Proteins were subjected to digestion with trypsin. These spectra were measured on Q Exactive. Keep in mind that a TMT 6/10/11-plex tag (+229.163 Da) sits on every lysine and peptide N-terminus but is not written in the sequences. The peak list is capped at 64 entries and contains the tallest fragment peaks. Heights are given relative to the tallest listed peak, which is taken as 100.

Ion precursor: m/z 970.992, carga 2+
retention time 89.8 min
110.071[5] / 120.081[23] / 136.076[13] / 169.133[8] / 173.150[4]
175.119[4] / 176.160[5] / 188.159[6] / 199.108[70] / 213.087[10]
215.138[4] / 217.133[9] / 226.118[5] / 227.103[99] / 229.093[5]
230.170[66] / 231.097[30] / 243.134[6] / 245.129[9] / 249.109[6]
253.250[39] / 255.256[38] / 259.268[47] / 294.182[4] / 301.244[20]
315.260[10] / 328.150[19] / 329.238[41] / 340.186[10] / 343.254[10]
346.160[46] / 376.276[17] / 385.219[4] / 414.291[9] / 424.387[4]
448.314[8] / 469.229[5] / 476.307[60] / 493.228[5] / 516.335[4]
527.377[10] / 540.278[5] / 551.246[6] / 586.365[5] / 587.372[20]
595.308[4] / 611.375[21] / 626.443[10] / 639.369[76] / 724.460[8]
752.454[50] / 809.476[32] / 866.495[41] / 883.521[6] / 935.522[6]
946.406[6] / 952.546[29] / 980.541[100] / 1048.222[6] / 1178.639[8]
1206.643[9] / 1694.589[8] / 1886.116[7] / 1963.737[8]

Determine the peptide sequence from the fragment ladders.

Since the precursor at m/z 970.992 has charge 2+, its neutral mass is 1939.969 Da.

We read the y series from the C-terminus, starting from water plus a proton (19.018):
y2 249.109: +230.091 = a gap that could be E + T, or M + V
y3 346.160: +97.051 = P
y4 493.228: +147.068 = F
MH+ minus the last y ion: 1447.75 = an unresolved gap

With a proton (1.007) as the starting point, the b ladder from the N-terminus reads:
b1 329.238: +328.231 = V with the terminal +229.16
b2 476.307: +147.069 = F
b3 639.369: +163.062 = Y
b4 752.454: +113.085 = L/I
b5 809.476: +57.022 = G
b6 866.495: +57.019 = G
b7 980.541: +114.046 = N
b9 1206.643: +226.102 = a gap that could be E + P

The complement of y 493.228 lies 242.11 from b 1206.643: a gap that could be E + L/I, or N + Q

Together the steps give VFYLGGN<gap 226.102><gap 242.11>FP<gap 230.091>, with each open stretch written as its mass. L is written for L/I.

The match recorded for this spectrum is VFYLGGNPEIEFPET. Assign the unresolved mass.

The gap of 226.102 is PE, calculated 226.095.
The gap of 242.11 is IE, calculated 242.127.
The gap of 230.091 is ET, calculated 230.090.
Whole peptide: calculated 1939.977 Da, measured 1939.969.

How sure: firm, 99%
Matched peaks: immonium F 120.081 | immonium Y 136.076 | int PE-CO 199.108 | int EI-CO 215.138 | int FP-CO 217.133 | int PE 227.103 | int GGN 229.093 | tag ion 230.170 | y2-H2O 231.097 | int EI 243.134 | int FP 245.129 | y2 249.109 | a1 301.244 | y3-H2O 328.150 | b1 329.238 | int PEI 340.186 | y3 346.160 | a2 448.314 | int PEIE 469.229 | b2 476.307 | y4 493.228 | a3 611.375 | b3 639.369 | a4 724.460 | b4 752.454 | b5 809.476 | b6 866.495 | a7 952.546 | b7 980.541 | a9 1178.639 | b9 1206.643